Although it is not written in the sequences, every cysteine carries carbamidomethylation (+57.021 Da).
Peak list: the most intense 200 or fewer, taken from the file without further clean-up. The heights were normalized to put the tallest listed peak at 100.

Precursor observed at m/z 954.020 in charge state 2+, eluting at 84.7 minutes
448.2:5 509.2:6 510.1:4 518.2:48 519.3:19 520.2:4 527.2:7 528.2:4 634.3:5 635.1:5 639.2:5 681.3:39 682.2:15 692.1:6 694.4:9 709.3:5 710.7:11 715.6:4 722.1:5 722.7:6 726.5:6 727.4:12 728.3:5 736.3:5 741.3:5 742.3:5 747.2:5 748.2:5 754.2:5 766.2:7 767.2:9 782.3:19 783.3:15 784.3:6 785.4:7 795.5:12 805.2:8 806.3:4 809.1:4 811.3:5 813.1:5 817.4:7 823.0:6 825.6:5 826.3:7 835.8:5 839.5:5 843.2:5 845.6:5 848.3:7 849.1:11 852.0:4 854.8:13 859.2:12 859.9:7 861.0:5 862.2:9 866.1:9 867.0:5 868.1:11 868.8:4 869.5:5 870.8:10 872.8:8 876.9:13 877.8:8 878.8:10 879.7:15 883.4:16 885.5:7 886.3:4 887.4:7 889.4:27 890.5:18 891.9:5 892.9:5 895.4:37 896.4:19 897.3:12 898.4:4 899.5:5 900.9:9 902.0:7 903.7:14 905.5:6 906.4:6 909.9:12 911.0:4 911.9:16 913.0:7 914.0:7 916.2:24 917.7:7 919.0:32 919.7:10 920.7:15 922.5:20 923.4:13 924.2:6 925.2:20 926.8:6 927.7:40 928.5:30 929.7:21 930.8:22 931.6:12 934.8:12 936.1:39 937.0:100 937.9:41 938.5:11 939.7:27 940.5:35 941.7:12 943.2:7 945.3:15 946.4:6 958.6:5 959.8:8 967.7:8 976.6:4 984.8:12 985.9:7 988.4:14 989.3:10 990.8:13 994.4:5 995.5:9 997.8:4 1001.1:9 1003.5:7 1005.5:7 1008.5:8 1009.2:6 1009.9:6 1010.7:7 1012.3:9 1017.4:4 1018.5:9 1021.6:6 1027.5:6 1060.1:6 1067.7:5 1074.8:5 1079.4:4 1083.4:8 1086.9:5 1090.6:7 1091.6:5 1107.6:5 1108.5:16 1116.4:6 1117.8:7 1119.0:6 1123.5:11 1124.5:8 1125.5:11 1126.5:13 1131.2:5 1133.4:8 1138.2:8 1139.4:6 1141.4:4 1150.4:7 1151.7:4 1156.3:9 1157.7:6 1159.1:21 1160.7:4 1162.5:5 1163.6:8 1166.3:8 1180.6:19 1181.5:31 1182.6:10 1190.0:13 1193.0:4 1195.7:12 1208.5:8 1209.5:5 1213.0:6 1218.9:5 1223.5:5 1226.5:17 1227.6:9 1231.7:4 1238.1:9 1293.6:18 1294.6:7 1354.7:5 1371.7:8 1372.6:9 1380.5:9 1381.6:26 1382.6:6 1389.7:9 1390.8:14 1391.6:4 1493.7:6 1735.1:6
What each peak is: b5-H2O = 509.2, y4 = 518.2, y4 13C = 519.3, b5 = 527.2, y5 = 681.3, y5 13C = 682.2, b7-H2O = 709.3, b7 = 727.4, b7 13C = 728.3, y6 = 782.3, y16^2 = 889.4, y7 = 895.4, y7 13C = 896.4, y8 = 1008.5, b11-H2O = 1107.6, b11-NH3 = 1108.5, y9 = 1123.5, y9 13C = 1124.5, b11 = 1125.5, y10 = 1180.6, b12 = 1226.5, b12 13C = 1227.6, y11 = 1293.6, y11 13C = 1294.6, b13-H2O = 1371.7, b13-NH3 = 1372.6, b13 = 1389.7, y13 = 1493.7
Top candidate: EAVNISLGN[Deamidated]LLTYPFVR
Reliability: very high
PTMs: deamidation on N9
Molecular formula: C88H139N21O26
Calculated monoisotopic mass: 1906.0200 Da
Share of listed intensity explained: 20%
Cleavages seen: 11 of 16
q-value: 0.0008
Observed mass: 1906.025 Da
Order not fixed by the main ion series: A2-N4, P14-R17

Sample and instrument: The peptides result from digestion with trypsin. The fragmentation method was CID. Fragments were measured at unit resolution, so match them within 0.5 m/z.